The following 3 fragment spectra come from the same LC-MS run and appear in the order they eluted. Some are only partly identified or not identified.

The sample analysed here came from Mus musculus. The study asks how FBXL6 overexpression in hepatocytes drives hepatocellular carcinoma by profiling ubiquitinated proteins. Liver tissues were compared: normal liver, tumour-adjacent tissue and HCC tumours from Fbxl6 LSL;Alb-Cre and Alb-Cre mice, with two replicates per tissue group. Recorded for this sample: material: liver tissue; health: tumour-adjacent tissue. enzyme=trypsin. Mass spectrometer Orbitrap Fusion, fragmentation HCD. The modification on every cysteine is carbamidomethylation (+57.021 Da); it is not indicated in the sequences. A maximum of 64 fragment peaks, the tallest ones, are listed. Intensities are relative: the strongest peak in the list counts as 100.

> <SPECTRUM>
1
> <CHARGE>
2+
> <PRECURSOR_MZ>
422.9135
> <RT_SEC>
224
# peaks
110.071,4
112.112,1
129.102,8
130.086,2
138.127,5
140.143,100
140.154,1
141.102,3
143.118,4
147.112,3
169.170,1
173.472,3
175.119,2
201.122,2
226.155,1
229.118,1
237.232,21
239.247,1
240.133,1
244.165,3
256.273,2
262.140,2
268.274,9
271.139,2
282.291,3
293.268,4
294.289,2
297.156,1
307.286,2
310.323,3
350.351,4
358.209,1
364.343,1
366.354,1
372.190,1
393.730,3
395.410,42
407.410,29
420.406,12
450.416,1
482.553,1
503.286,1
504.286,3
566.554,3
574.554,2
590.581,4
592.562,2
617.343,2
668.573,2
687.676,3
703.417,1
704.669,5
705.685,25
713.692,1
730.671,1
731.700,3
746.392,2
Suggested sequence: no confident match
Neutral mass: 843.812 Da

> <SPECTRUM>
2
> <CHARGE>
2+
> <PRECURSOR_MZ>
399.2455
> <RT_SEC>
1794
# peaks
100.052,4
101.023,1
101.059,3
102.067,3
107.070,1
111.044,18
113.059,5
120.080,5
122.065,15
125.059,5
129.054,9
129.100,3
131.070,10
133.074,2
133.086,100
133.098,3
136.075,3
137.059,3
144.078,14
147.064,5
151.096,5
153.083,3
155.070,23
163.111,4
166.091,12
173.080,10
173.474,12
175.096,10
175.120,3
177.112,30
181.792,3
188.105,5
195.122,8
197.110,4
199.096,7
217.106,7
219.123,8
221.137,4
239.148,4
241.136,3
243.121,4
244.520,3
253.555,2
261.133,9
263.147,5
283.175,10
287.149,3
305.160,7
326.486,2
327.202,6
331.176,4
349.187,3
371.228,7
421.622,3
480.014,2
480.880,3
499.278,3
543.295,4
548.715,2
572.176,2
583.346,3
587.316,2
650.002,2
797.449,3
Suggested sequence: unknown
Neutral mass: 796.476 Da

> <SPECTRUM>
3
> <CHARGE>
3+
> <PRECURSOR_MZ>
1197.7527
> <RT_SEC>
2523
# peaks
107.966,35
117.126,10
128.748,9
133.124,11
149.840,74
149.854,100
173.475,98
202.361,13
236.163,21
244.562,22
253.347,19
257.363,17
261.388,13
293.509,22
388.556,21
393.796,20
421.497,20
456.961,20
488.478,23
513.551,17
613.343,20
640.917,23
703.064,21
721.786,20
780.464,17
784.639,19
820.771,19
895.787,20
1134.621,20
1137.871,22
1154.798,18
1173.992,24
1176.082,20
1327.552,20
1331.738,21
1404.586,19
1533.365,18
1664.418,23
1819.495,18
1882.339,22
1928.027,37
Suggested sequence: no peptide assigned
Neutral mass: 3590.236 Da